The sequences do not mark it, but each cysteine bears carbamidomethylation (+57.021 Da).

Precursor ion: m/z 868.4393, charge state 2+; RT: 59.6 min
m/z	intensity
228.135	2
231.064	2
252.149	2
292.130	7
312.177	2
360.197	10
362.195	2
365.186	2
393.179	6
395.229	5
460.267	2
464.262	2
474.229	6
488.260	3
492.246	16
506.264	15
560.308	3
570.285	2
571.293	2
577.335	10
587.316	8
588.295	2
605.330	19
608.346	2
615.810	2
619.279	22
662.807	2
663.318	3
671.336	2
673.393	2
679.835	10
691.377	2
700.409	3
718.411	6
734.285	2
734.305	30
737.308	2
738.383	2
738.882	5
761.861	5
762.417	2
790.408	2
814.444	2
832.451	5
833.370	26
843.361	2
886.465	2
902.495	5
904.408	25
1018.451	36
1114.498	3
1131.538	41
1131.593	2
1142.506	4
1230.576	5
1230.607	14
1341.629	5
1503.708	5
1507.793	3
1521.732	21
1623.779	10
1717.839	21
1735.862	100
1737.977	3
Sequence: ITYQVLNAVDFCHR, secure
Theoretical neutral mass: 1734.8512 Da
Precursor error: +7.4 ppm
Explained intensity: 80%
Bonds covered: 10 of 13
Neutral mass: 1734.864 Da
Explained peaks:
228.135  internal QV
292.130  internal YQ
312.177  y2
360.197  b3-H2O
393.179  internal TYQ
488.260  b4-H2O
492.246  internal TYQV
506.264  b4
577.335  a5
587.316  b5-H2O
588.295  b5-NH3
605.330  b5
615.810  y10²⁺
619.279  y4
679.835  y11²⁺
700.409  b6-H2O
718.411  b6
734.305  y5
814.444  b7-H2O
832.451  b7
833.370  y6
886.465  b8-NH3
904.408  y7
1018.451  y8
1114.498  y9-NH3
1131.538  y9
1230.607  y10
1341.629  y11-NH3
1503.708  y12-H2O
1521.732  y12
1735.862  precursor

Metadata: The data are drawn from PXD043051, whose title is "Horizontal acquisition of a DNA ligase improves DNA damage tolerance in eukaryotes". Sampled organism(s): Adineta vaga. Sample conditions: material: whole animal soluble protein extract. The proteins were cleaved with trypsin. Tandem mass spectra were obtained on timsTOF Pro.